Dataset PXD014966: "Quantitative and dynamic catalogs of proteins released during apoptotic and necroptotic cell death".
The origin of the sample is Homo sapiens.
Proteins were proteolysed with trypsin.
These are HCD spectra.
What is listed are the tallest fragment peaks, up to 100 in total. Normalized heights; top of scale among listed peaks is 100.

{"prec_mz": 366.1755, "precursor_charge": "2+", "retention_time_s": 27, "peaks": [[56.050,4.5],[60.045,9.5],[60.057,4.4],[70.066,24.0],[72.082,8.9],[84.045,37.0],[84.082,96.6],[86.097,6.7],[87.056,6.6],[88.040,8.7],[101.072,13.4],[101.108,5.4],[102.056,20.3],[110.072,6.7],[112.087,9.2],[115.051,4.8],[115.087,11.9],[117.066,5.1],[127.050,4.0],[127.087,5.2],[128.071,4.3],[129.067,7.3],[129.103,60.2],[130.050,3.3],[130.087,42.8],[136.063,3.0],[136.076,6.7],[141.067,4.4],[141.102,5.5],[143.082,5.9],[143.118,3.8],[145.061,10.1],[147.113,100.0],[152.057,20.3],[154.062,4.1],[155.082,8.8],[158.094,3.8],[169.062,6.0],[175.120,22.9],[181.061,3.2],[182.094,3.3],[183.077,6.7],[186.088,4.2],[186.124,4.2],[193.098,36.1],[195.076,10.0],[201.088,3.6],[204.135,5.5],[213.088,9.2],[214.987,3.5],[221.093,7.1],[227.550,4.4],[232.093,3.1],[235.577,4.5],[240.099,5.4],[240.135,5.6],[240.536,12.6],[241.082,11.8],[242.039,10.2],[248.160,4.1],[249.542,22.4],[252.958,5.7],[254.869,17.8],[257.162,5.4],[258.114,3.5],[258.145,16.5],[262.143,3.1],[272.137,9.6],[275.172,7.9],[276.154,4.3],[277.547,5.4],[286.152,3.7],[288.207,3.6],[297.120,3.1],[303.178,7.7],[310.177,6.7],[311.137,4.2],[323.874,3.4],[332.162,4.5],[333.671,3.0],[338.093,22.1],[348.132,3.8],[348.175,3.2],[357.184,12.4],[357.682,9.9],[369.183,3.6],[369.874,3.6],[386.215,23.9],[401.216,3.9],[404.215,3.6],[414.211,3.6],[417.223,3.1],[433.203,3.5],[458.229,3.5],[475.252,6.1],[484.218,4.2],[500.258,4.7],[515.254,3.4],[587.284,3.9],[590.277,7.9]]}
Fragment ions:
mz,ion
175.120,y1
386.215,y3
500.258,y4
587.284,y5
145.061,b2
232.093,b3
158.094,y1-NH3
272.137,y2-NH3
369.183,y3-NH3
127.050,b2-H2O
60.045,a1
117.066,a2
70.066,P immonium
87.056,N immonium
112.087,R-NH3 immonium
Best candidate: SGSNPNR (0.75)
Neutral mass: 730.336 Da